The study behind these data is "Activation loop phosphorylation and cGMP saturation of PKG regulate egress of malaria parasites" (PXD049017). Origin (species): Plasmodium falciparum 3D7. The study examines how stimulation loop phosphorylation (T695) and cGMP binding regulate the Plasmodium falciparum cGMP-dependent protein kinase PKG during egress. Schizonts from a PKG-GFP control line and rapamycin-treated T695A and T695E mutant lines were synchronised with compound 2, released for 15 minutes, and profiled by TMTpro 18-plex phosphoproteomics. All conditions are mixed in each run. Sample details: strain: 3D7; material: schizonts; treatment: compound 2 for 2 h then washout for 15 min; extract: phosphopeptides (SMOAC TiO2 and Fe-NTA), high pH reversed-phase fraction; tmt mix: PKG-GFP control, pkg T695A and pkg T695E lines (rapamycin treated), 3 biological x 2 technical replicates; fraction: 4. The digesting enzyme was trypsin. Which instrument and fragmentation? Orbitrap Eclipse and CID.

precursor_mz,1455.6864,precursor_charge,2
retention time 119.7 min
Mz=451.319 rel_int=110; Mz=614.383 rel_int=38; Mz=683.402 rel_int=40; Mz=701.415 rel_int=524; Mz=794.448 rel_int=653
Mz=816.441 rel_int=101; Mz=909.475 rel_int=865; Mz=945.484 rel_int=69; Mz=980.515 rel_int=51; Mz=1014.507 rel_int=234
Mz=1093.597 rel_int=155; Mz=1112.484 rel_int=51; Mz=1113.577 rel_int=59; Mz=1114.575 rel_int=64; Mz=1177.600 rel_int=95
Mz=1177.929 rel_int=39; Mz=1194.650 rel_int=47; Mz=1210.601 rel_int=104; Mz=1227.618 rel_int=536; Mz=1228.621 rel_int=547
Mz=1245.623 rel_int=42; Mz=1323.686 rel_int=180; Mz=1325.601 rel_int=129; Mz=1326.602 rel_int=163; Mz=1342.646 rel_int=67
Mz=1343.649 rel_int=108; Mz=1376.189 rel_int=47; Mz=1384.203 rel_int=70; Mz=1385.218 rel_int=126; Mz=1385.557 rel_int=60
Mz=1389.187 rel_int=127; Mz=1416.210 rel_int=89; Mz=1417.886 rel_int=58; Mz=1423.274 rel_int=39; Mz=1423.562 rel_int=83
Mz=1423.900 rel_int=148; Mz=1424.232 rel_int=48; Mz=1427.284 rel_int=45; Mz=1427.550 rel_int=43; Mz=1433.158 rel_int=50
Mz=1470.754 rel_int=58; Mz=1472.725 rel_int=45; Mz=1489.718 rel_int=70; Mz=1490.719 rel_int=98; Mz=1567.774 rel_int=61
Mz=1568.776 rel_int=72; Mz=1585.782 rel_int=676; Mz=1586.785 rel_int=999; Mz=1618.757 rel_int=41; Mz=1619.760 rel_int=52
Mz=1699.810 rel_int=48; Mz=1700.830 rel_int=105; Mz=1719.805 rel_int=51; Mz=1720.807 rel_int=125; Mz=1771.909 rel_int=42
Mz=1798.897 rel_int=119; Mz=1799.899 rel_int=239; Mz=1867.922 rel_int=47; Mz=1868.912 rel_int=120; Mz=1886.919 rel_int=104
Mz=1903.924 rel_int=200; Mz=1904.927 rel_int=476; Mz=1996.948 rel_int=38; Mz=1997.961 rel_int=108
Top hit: [+304.2071]-RAFDDAITEFDNVS[+79.9663]EDSYK[+304.2071]
How sure: very strong, 99%
Mods: a TMTpro tag on the N-terminus, phosphorylation on S14 and a TMTpro tag on K19
Monoisotopic mass: 2909.3617 Da
Precursor error: -1.2 ppm
Share of listed intensity explained: 76%
Protein: 14-3-3 protein I (14-3-3I, C0H4V6)
Order not fixed by the main ion series: R1-D4
Peak assignments: 451.319 y1, 614.383 y2, 701.415 y3, 816.441 y4, 945.484 y5, 1112.484 y6, 1325.601 y8, 794.448 b4, 909.475 b5, 980.515 b6, 1093.597 b7, 1194.650 b8, 1323.686 b9, 1470.754 b10, 1585.782 b11, 1699.810 b12, 1798.897 b13, 683.402 y3-H2O, 1014.507 y6-H3PO4, 1113.577 y7-H3PO4, 1227.618 y8-H3PO4, 1342.646 y9-H3PO4, 1489.718 y10-H3PO4, 1618.757 y11-H3PO4, 1719.805 y12-H3PO4, 1903.924 y14-H3PO4, 1567.774 b11-H2O, 1867.922 b14-H3PO4, 1996.948 b15-H3PO4, 1114.575 y7-H3PO4 isotope, 1228.621 y8-H3PO4 isotope, 1326.602 y8 isotope, 1343.649 y9-H3PO4 isotope, 1490.719 y10-H3PO4 isotope, 1568.776 b11-H2O isotope, 1586.785 b11 isotope, 1619.760 y11-H3PO4 isotope, 1799.899 b13 isotope